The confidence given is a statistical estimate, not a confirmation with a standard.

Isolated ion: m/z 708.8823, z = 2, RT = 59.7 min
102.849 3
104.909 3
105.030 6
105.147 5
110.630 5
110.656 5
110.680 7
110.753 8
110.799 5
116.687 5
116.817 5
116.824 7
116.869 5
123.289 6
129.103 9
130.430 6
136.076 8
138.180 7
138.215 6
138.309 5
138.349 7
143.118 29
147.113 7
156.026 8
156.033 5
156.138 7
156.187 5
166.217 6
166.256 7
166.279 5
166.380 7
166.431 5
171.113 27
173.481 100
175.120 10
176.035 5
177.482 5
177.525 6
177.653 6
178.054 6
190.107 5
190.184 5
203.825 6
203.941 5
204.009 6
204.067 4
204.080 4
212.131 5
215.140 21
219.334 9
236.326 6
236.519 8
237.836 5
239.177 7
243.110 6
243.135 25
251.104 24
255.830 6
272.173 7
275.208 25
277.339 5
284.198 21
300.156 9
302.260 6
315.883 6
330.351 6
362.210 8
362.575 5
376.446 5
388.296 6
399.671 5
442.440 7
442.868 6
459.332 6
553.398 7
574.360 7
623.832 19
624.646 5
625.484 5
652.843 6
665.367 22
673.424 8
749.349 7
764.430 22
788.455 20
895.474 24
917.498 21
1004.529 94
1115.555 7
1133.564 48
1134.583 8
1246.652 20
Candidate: GLLESEDVDAIKK (0.99)
Share of listed intensity explained: 38%; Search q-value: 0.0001; Taxon: Nitratidesulfovibrio vulgaris; Neutral mass: 1415.750 Da; Order not fixed by the main ion series: G1-L2
Identified fragments:
* 129.103 = y1-H2O
* 143.118 = a2
* 147.113 = y1
* 171.113 = b2
* 275.208 = y2
* 284.198 = b3
* 300.156 = int DAI
* 388.296 = y3
* 459.332 = y4
* 574.360 = y5
* 623.832 = y11(2+)
* 673.424 = y6
* 788.455 = y7
* 917.498 = y8
* 1004.529 = y9
* 1115.555 = y10-H2O
* 1133.564 = y10
* 1246.652 = y11

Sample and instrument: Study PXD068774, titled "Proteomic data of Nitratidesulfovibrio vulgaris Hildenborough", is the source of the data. The sample derives from Nitratidesulfovibrio vulgaris str. Hildenborough. Sample conditions: strain: Hildenborough DSM 644; material: whole cell pellet; treatment: no sulfamethoxazole; dose: 0 µM; medium: hydrogen, acetate, sulfate; time: day 31, late stationary phase; extract: tryptic digest of crude extract. The proteins had been digested by trypsin. Recorded with HCD fragmentation (instrument: Orbitrap Fusion).